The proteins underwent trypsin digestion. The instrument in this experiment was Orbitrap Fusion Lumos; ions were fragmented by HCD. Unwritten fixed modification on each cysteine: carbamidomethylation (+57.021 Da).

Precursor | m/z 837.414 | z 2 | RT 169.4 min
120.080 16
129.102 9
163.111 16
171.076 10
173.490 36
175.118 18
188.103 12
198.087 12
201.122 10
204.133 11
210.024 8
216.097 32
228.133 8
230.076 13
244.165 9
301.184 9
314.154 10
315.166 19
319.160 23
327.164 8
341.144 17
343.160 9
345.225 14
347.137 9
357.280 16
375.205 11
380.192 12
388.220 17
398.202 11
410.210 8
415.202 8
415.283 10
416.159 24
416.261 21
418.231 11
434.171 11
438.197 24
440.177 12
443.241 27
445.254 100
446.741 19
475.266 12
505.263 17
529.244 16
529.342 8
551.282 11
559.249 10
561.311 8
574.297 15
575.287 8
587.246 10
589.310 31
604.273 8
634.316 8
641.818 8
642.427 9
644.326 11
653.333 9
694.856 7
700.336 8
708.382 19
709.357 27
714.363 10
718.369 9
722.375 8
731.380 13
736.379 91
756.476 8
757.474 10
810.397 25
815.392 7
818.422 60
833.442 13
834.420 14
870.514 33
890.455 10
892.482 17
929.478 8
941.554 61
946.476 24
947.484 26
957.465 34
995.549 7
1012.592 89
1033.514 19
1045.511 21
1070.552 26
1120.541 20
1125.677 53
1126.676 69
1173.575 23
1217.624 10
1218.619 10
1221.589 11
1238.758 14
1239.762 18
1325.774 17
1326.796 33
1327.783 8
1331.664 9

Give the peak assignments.
120.08 is immonium F; 129.10 is y1-H2O; 204.13 is y2; 230.08 is b3; 315.17 is a4; 319.16 is y3; 343.16 is b4; 418.23 is y4; 440.18 is b5-NH3; 505.26 is y5; 587.25 is b6-NH3; 604.27 is b6; 634.32 is y6-H2O; 700.34 is b7-NH3; 709.36 is y7; 714.36 is y13-NH3 2+; 810.40 is y8; 957.47 is y9; 1070.55 is y10; 1217.62 is y11; 1218.62 is y11 isotope; 1331.66 is y12

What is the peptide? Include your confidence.
GGDINFLFTGFSVN(deam)GK - 99%

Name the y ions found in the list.
y2, y3, y4, y5, y7, y8, y9, y10, y11 and y12.

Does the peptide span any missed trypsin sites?
No site was missed.

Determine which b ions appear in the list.
b3, b4 and b6.